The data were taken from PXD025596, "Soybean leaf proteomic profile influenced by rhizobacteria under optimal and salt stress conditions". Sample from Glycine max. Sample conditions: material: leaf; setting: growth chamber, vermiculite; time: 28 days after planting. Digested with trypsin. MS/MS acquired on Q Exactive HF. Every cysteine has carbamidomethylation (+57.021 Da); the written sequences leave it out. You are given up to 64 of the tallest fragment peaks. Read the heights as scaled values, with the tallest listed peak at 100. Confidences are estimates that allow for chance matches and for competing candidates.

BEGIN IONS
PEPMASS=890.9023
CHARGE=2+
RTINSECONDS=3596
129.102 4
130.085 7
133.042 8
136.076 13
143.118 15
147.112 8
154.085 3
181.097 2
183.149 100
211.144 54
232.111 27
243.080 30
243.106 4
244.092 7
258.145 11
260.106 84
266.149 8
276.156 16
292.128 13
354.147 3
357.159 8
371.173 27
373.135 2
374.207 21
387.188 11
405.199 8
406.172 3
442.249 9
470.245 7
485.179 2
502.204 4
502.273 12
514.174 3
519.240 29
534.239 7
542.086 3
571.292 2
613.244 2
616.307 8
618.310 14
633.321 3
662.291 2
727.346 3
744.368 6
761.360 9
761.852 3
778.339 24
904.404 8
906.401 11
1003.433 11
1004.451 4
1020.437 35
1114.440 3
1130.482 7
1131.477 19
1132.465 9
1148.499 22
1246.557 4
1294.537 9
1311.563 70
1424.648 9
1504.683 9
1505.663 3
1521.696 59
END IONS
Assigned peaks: 183.149 -> internal PI-CO | 260.106 -> b2 | 1311.563 -> y10 | 1521.696 -> y12 | 211.144 -> internal PI | 1020.437 -> y8 | 519.240 -> y4 | 371.173 -> internal CPI | 232.111 -> a2 | 778.339 -> y6 | 1148.499 -> y9 | 374.207 -> internal PIY | 1131.477 -> y9-NH3 | 276.156 -> y2 | 618.310 -> y5 | 136.076 -> Y immonium | 292.128 -> internal YQ | 906.401 -> y7 | 387.188 -> y3-H2O | 258.145 -> y2-H2O | 1424.648 -> y11 | 1294.537 -> y10-NH3 | 761.360 -> b6 | 442.249 -> a4 | 1504.683 -> y12-NH3 | 357.159 -> b3 | 133.042 -> C(cam) immonium | 147.112 -> y1 | 616.307 -> internal PIYQN | 405.199 -> y3 | 244.092 -> internal NE | 470.245 -> b4 | 534.239 -> internal CPIY | 130.085 -> y1-NH3 | 1130.482 -> y9-H2O | 744.368 -> internal PIYQNQ | 129.102 -> y1-H2O | 502.204 -> y8-NH3++ | 406.172 -> internal YQN | 1505.663 -> b12 | 373.135 -> internal NEE
Call: VCPIYQNQCVNEEK
ID confidence: 0.99
Lower-ranked matches: n/a
Modified residues: only the fixed ones; Molecular formula: C74H117N21O26S2; Calculated monoisotopic mass: 1779.7920 Da; Mass error: -1.1 ppm; Matched intensity: 85%; Bond coverage: 12 of 13; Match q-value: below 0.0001; Precursor neutral mass: 1779.790 Da; Stretches of unproven order: V1-C2